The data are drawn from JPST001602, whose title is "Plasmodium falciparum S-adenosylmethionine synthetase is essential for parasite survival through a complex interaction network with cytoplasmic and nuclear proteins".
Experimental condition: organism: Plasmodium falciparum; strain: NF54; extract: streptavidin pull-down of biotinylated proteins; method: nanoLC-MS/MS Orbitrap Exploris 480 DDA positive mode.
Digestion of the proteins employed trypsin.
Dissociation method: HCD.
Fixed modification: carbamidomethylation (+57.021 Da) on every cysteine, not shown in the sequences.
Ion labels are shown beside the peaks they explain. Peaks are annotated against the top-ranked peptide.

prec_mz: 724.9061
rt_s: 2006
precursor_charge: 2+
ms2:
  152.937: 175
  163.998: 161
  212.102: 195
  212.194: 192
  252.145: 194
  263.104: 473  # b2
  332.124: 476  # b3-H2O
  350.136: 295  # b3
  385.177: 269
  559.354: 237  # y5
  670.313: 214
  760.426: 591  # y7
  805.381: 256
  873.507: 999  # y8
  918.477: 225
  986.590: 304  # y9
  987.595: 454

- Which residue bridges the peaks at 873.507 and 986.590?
  The match is leucine or isoleucine (L/I): gap 113.083, residue mass 113.084.

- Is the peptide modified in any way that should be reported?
  No, none to report.

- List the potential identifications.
  FDSILLNSPTITK (near certain)

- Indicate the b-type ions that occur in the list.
  b2 and b3.

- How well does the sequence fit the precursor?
  Error +3.7 ppm vs. calculated m/z 724.9034.

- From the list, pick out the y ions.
  y5, y7, y8 and y9.